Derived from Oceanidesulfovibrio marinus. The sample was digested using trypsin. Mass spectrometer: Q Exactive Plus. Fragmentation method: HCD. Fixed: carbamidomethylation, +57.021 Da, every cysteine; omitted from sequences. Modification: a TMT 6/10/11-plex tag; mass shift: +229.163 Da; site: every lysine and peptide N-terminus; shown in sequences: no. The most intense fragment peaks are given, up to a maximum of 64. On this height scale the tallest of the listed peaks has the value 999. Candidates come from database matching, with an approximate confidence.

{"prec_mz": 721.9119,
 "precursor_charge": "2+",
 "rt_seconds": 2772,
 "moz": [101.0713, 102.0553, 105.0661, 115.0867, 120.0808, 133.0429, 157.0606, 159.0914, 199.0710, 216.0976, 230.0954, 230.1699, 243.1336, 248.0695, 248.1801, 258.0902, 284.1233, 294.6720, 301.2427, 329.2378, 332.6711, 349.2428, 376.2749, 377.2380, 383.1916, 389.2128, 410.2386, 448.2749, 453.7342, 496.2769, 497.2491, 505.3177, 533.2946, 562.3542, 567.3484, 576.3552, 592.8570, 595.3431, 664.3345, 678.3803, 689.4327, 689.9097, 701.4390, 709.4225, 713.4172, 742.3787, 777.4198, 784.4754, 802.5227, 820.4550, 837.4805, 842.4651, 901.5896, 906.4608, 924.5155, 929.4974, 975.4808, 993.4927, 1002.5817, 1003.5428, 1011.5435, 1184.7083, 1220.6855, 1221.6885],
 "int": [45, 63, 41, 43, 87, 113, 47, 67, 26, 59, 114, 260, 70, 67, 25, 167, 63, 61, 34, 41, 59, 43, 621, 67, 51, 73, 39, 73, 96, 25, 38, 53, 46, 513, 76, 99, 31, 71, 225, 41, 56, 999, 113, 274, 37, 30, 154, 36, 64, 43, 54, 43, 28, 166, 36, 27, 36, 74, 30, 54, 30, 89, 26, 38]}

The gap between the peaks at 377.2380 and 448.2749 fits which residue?
The two peaks differ by 71.0369; this matches alanine (A), residue mass 71.0371.

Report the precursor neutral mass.
Multiplying (m/z − 1.00728) by 2 gives a neutral mass of 1441.809 Da.

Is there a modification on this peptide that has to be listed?
Yes, this peptide carries oxidation on M4.

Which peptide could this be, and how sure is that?
FAFM[Oxidation]PLDK
P(correct): 99%

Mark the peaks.
m/z 120.0808: imm F
m/z 230.1699: whole tag
m/z 349.2428: a1
m/z 376.2749: y1
m/z 377.2380: b1
m/z 448.2749: b2
m/z 567.3484: a3
m/z 595.3431: b3
m/z 678.3803: b4-CH4SO
m/z 689.9097: prec-CH4SO++
m/z 701.4390: y4
m/z 742.3787: b4
m/z 784.4754: y5-CH4SO
m/z 1002.5817: y7-CH4SO
m/z 1003.5428: b7-CH4SO
Likely also present: VM[Oxidation]GMLESCSSQFWK (3+, m/z 722.03): b3 533.2946, y2 562.3542, b4 664.3345, y3 709.4225, b5 777.4198, y4 837.4805, b6 906.4608, y5 924.5155, b7 993.4927, y6 1011.5435